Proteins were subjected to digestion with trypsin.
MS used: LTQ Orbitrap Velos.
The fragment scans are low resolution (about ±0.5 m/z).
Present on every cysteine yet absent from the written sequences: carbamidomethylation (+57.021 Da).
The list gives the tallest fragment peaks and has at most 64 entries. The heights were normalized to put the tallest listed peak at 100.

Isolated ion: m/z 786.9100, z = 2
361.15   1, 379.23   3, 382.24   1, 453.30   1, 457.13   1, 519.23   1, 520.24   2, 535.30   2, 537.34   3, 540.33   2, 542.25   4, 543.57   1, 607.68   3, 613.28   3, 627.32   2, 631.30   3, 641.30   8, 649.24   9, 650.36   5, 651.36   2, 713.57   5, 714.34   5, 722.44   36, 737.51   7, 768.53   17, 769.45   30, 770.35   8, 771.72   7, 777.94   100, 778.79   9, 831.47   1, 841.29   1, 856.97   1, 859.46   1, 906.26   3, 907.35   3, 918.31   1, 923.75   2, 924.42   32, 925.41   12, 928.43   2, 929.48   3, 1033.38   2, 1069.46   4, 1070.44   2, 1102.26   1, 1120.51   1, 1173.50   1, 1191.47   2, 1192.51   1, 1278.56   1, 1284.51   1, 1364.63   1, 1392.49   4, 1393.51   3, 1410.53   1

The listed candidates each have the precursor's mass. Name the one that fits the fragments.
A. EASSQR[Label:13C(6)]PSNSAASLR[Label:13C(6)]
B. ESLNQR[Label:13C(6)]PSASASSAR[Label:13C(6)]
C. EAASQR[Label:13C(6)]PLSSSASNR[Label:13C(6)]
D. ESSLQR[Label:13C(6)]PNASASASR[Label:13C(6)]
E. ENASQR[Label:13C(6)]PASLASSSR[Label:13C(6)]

Candidate C, EAASQR[Label:13C(6)]PLSSSASNR[Label:13C(6)]. Matched b and y ions per candidate: 4 for A, 4 for B, 17 for C, 4 for D and 3 for E.

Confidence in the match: firm, 99%
Labelled peaks: 540.33 [y5]; 627.32 [y6]; 924.42 [y9]; 607.68 [y11++]; 722.44 [y14++]; 649.24 [b6]; 1191.47 [b12]; 1392.49 [b14]; 1069.46 [y10-NH3]; 631.30 [b6-H2O]; 929.48 [b9-NH3]; 777.94 [p-H2O++]; 925.41 [y9 isotope]; 1070.44 [y10-NH3 isotope]; 1192.51 [b12 isotope]; 1393.51 [b14 isotope]